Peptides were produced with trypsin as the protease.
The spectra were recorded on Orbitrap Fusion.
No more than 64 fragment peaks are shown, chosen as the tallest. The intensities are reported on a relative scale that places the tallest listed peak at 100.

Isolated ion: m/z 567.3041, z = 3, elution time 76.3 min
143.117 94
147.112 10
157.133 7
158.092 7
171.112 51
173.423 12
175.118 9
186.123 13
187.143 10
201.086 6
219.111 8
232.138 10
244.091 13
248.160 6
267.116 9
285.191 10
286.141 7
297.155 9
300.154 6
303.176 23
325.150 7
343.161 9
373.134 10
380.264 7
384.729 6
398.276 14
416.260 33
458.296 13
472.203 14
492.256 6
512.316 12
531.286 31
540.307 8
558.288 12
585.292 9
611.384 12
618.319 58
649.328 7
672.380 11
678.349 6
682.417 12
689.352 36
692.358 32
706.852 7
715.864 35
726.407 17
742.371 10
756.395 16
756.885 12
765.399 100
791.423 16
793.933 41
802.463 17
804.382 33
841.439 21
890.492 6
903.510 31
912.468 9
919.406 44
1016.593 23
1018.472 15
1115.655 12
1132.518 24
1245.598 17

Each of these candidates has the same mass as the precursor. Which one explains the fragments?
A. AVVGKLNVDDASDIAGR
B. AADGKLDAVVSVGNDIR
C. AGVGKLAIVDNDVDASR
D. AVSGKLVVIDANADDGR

A, AVVGKLNVDDASDIAGR. Matching the b and y ions to the spectrum gives 16 for A, 4 for B, 1 for C and 5 for D.

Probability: 99%
Peaks accounted for:
175.118,y1+
232.138,y2+
303.176,y3+
416.260,y4+
531.286,y5+
618.319,y6+
689.352,y7+
804.382,y8+
919.406,y9+
1018.472,y10+
1132.518,y11+
1245.598,y12+
715.864,y14++
765.399,y15++
171.112,b2+
682.417,b7+
158.092,y1-NH3+
678.349,y13-H2O++
706.852,y14-H2O++
756.395,y15-H2O++
756.885,y15-NH3++
143.117,a2+
186.123,int GK
285.191,int VGK
300.154,int DIA
398.276,int VGKL